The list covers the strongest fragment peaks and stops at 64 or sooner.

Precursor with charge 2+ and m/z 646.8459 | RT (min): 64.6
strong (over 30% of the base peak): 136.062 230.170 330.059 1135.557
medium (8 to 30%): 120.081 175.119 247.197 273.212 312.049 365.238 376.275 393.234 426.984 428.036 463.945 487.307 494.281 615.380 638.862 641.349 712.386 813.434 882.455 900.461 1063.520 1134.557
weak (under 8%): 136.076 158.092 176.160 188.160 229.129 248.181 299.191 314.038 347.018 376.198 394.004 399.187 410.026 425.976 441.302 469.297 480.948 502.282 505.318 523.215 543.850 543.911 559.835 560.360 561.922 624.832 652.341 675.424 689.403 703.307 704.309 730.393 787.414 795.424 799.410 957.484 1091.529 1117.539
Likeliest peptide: [TMT6plex]-YTFATSFAR (0.99)
Explained intensity: 34% | From protein: Gag protein (gag, Q967T6) | Location: 296-304 | Species: Drosophila melanogaster | Observed mass: 1291.677 Da | Order taken from the database: F7-A8
Assignments:
imm F 120.081
imm Y 136.076
y(1)-NH3 158.092
y(1) 175.119
y(2)-NH3 229.129
whole tag 230.170
a(1) 365.238
y(3)-NH3 376.198
b(1) 393.234
b(2) 494.281
b(3) 641.349
y(6) 652.341
b(4) 712.386
b(5)-H2O 795.424
y(7) 799.410
b(5) 813.434
b(6)-H2O 882.455
b(6) 900.461

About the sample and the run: This sample is of Drosophila melanogaster origin. Sample details: run type: fraction series; strain: w1118; material: thorax (skeletal muscle), male; mixed conditions: age 1 week and 8 weeks; fraction: 8. Proteolytic enzyme: trypsin. Fragmentation was carried out by HCD, with Orbitrap Fusion as the instrument.